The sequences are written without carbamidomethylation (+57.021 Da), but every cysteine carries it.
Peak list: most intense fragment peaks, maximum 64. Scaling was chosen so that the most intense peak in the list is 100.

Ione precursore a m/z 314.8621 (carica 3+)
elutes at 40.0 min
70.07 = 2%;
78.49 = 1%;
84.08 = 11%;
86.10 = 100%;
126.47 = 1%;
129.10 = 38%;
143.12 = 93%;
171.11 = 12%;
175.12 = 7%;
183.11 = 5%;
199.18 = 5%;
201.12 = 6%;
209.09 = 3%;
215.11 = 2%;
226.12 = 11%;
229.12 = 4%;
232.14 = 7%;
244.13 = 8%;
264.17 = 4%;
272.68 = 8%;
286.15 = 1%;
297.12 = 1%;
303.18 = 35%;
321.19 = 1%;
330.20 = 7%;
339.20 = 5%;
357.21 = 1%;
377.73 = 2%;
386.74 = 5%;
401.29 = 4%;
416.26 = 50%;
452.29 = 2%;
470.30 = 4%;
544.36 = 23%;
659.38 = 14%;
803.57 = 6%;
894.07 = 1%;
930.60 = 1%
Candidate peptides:
1) GLLDKLAGR, very high
Calculated monoisotopic mass: 941.5658 Da | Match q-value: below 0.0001 | From protein: Presequence protease, mitochondrial (SMACR_03974, A0A8S9A2H5) | Measured neutral mass: 941.564 Da | Order taken from the database: G1-L2
Peak labels: 175.12: y1; 232.14: y2; 303.18: y3; 416.26: y4; 544.36: y5; 272.68: y5^2+; 659.38: y6; 330.20: y6^2+; 386.74: y7^2+; 171.11: b2; 215.11: y2-NH3; 286.15: y3-NH3; 321.19: y6-H2O^2+; 377.73: y7-H2O^2+; 143.12: a2; 201.12: int LD-CO; 229.12: int LD; 244.13: int DK; 357.21: int LDK; 470.30: int LLDK; 84.08: K-NH3 immonium; 86.10: L/I immonium

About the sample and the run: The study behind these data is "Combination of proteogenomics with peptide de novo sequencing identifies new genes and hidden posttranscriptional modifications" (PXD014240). Source organism: Sordaria macrospora. Experimental condition: strain: R19027 (wild type); genotype: wild type; genome: PRJNA391581; material: mycelium; time: 7 days; medium: BMM liquid medium; method: trypsin digestion, pH 8. The protease used was trypsin.